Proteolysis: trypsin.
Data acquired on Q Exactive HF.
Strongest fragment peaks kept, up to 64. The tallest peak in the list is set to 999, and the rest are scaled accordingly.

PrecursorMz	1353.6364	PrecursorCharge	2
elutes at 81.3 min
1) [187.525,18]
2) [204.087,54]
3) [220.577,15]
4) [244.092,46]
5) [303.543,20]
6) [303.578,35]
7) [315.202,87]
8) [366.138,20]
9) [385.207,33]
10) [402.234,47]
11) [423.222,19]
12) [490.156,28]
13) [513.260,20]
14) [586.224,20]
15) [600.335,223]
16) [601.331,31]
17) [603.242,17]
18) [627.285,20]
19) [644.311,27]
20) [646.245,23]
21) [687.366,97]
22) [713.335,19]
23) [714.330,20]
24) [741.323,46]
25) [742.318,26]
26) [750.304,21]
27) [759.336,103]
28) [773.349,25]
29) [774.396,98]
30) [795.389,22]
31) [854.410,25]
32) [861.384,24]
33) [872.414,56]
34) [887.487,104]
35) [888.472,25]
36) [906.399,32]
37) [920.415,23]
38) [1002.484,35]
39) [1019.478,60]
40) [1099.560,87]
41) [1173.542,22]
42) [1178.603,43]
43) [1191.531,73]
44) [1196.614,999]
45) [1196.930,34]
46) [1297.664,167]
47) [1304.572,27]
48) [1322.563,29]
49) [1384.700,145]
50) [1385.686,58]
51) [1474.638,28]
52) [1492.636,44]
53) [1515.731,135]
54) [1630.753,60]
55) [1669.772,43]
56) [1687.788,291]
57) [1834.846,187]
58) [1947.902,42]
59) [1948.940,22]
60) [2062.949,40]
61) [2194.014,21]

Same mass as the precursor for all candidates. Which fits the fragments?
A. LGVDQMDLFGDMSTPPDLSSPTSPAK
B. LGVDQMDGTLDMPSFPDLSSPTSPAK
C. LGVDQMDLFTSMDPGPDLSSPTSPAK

Choice A, LGVDQMDLFGDMSTPPDLSSPTSPAK. Per candidate, the matched b and y ions number 25 for A, 14 for B and 18 for C.

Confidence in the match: 99%
Fragment matches: 244.092 -> internal-DQ | 315.202 -> y3 | 385.207 -> b4 | 402.234 -> y4 | 423.222 -> internal-PPDL | 490.156 -> internal-DQMD | 513.260 -> b5 | 600.335 -> y6 | 627.285 -> b6-NH3 | 644.311 -> b6 | 687.366 -> y7 | 741.323 -> b7-H2O | 742.318 -> b7-NH3 | 759.336 -> b7 | 774.396 -> y8 | 854.410 -> b8-H2O | 872.414 -> b8 | 887.487 -> y9 | 1019.478 -> b9 | 1099.560 -> y11 | 1173.542 -> b11-H2O | 1178.603 -> y12-H2O | 1191.531 -> b11 | 1196.614 -> y12 | 1297.664 -> y13 | 1304.572 -> b12-H2O | 1322.563 -> b12 | 1384.700 -> y14 | 1492.636 -> b14-H2O | 1515.731 -> y15 | 1630.753 -> y16 | 1669.772 -> y17-H2O | 1687.788 -> y17 | 1834.846 -> y18 | 1947.902 -> y19 | 2062.949 -> y20 | 2194.014 -> y21